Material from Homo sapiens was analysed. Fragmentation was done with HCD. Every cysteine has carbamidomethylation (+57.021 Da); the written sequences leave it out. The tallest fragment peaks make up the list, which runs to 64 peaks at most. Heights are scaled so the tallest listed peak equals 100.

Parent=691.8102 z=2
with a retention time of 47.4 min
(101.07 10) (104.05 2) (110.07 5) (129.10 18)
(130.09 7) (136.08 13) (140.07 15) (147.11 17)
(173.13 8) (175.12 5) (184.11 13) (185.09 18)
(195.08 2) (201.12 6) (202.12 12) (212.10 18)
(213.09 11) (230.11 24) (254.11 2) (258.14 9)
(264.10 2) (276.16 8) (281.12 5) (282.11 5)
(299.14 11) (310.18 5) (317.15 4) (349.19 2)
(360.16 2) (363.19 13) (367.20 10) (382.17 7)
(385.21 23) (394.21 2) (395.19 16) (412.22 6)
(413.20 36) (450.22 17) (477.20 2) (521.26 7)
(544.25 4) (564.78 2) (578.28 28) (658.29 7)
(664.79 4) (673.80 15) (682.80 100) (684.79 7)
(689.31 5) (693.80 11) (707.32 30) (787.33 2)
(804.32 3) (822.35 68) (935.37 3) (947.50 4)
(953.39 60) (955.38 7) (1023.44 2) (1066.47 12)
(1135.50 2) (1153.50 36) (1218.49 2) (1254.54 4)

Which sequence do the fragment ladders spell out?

Precursor record: m/z 691.8102 | charge 2+ | neutral mass 1381.606 Da.

Beginning at water plus a proton (19.018), read the y ions from the C-terminus:
y1 147.11: +128.09 = K
y2 276.16: +129.05 = E
y3 363.19: +87.03 = S
y4 450.22: +87.03 = S
y5 521.26: +71.04 = A
y6 578.28: +57.02 = G
y7 707.32: +129.04 = E
y8 822.35: +115.03 = D
y9 953.39: +131.04 = M
y10 1066.47: +113.08 = L/I
y11 1153.50: +87.03 = S
y12 1254.54: +101.04 = T
Remaining mass between the last y ion and MH+: 128.07 = Q

The b series is read from the N-terminus and starts from a proton (1.007):
b2 230.11: +229.10 = a gap that may be Q + T (this step gives no order)
b3 317.15: +87.04 = S

QTSLMDEGASSEK, calculated mass 1381.603 Da, is the peptide that was matched. The steps do not tell L from I, so the letters chosen there are not shown by the ladders.

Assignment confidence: 99%
What each peak is:
682.80	precursor-H2O^2
822.35	y8
953.39	y9
413.20	b4-NH3
1153.50	y11
707.32	y7
578.28	y6
230.11	b2
129.10	y1-H2O
212.10	b2-H2O
147.11	y1
450.22	y4
363.19	y3
1066.47	y10
202.12	a2
299.14	b3-H2O
213.09	b2-NH3
101.07	a1
258.14	y2-H2O
276.16	y2
173.13	internal SL-CO
130.09	y1-NH3
658.29	b6-H2O
521.26	y5
412.22	b4-H2O
201.12	internal SL
689.31	y7-H2O
544.25	b5-NH3
1254.54	y12
317.15	b3
935.37	y9-H2O
1218.49	b12-H2O
360.16	internal LMD
1135.50	y11-H2O
787.33	b7-H2O
477.20	y9^2
104.05	M immonium